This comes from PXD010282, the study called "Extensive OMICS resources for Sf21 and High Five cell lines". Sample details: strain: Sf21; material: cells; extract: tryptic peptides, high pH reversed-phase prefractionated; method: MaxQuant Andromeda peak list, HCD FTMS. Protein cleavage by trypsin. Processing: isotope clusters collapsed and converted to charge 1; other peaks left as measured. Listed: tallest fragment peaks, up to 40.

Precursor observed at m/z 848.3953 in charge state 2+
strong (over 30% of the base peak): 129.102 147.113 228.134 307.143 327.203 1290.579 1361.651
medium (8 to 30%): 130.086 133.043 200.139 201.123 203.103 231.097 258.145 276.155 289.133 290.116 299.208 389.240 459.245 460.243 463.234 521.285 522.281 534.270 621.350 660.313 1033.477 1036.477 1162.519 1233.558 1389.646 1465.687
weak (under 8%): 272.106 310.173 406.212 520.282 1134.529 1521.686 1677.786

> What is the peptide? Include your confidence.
{"TELC(cam)RPFEEAGVC(cam)K": "99%"}

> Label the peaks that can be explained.
307.143 (y2); 1361.651 (a12); 1290.579 (b11); 228.134 (int. AGV); 147.113 (y1); 129.102 (y1-H2O); 1389.646 (b12); 133.043 (immonium C(cam)); 1162.519 (b9); 231.097 (b2); 130.086 (y1-NH3); 289.133 (y2-H2O); 1033.477 (b8); 290.116 (y2-NH3); 1233.558 (b10); 660.313 (b5); 203.103 (a2); 463.234 (y4); 534.270 (y5); 1036.477 (y9); 1465.687 (y12); 1134.529 (a9); 406.212 (y3)

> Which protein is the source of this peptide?
Protein TIS11 isoform X1 (LOC118268001, A0A9R0ETL8, Spodoptera frugiperda), residues 114 to 127; it is shared, with other genes numbering 2.

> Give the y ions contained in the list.
y1, y2, y3, y4, y5, y9 and y12.